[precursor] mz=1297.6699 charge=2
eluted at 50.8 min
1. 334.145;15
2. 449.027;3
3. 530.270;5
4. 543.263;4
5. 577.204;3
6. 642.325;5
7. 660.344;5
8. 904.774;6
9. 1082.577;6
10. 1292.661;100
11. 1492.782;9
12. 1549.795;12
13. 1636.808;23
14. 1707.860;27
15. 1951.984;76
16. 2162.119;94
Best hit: ADFVPLPFASASVPFTITGLDWDK (90%)
Calculated mass: 2593.3104 Da | Precursor mass error: +5.7 ppm | Intensity explained: 90% | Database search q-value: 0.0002 | Observed mass: 2593.325 Da | Residues whose order the peaks leave open: A1-F3, P7-F8, A11-V13, P14-K24
Explained peaks:
ion	m/z
y11	1292.661
y14 +ASV	1549.795
y15 +S	1636.808
y16 +A	1707.860
y18 +PF	1951.984
y20 +PL	2162.119
b3 +ADF	334.145
b5 +VP	530.270

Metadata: The sample was obtained from Arabidopsis thaliana. Experimental condition: strain: Col-0; time: 2.5 weeks growth; medium: soil, 16 hour photoperiod. Proteins were subjected to digestion with trypsin. Spectra from Q Exactive.